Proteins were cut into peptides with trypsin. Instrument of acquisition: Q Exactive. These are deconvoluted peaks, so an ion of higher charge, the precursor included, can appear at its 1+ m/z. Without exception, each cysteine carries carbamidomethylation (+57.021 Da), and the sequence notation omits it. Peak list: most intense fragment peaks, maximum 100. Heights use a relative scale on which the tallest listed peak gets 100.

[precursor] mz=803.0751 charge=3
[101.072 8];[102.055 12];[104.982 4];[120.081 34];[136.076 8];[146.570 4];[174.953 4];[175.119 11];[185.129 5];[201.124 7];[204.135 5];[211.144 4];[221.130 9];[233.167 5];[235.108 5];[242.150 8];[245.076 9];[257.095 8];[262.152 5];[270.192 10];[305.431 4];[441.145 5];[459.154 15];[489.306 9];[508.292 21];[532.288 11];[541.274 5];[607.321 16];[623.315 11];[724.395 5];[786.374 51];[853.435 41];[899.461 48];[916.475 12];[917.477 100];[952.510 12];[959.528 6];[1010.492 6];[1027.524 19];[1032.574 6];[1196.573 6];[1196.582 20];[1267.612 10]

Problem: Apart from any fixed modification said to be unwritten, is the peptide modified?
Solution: No modifications to list.

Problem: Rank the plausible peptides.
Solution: RIPLEDEVEDALQLYDFVSR
Confidence: 0.99

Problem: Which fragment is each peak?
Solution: Imm-Q = 101.072; Imm-E = 102.055; Imm-F = 120.081; Imm-Y = 136.076; y1 = 175.119; int AL = 185.129; int IP = 211.144; int LQ = 242.150; int ED = 245.076; y2 = 262.152; b2 = 270.192; y4 = 508.292; b9++ = 541.274; y5 = 623.315; b6 = 724.395; y6 = 786.374; b7 = 853.435; y7 = 899.461; b8 = 952.510; y8-NH3 = 1010.492; y8 = 1027.524; b10 = 1196.582; b11 = 1267.612

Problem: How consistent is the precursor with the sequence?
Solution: Calculated m/z 803.0762 implies an error of -1.3 ppm.

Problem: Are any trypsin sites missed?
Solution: 1 altogether: after R1.

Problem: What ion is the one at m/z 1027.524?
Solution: The signal at m/z 1027.524 is annotated y8: the last 8 residues (QLYDFVSR), charge 1+.